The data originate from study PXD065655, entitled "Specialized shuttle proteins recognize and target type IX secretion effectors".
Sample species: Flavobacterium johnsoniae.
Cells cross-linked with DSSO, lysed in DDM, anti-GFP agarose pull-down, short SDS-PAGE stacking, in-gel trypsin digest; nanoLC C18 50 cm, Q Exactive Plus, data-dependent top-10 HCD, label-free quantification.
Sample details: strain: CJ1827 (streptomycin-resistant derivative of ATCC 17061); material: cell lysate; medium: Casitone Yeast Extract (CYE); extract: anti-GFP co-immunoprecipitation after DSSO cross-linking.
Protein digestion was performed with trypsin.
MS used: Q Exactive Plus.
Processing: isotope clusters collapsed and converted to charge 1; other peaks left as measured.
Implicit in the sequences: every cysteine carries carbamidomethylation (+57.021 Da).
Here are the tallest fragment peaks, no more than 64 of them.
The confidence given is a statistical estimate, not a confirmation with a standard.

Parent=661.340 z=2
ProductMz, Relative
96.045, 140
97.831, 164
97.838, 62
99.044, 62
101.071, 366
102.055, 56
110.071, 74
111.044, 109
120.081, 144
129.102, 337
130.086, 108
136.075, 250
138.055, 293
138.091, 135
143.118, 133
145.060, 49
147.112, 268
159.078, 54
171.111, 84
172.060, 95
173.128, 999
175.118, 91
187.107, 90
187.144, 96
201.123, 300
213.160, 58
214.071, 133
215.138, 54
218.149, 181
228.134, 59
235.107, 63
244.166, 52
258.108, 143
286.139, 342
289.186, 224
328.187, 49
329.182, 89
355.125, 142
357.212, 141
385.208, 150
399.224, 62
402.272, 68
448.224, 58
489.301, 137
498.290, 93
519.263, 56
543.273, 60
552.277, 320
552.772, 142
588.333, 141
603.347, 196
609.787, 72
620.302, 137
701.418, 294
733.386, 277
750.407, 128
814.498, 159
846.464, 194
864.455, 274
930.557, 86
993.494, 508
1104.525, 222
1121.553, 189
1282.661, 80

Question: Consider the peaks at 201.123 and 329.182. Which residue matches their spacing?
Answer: The observed gap, 128.059, agrees with the residue mass of glutamine (Q), 128.059.

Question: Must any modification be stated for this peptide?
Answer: None.

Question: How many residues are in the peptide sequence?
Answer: The peptide is 12 residues long.

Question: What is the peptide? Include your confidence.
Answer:
1. SIQENFNSIAAK (very high)

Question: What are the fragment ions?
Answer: 173.13 (a2); 993.49 (y9); 101.07 (Imm-Q); 129.10 (y1-H2O); 552.28 (y10-H2O(2+)); 201.12 (b2); 733.39 (y7-NH3); 864.46 (y8); 147.11 (y1); 289.19 (y3); 1104.53 (b10); 603.35 (y6); 1121.55 (y10); 218.15 (y2); 120.08 (Imm-F); 258.11 (internal QE); 552.77 (y10-NH3(2+)); 489.30 (y5); 750.41 (y7); 130.09 (y1-NH3); 329.18 (b3); 402.27 (y4); 102.06 (Imm-E)

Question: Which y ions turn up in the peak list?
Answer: y1, y2, y3, y4, y5, y6, y7, y8, y9 and y10.

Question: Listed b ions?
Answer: b2, b3 and b10.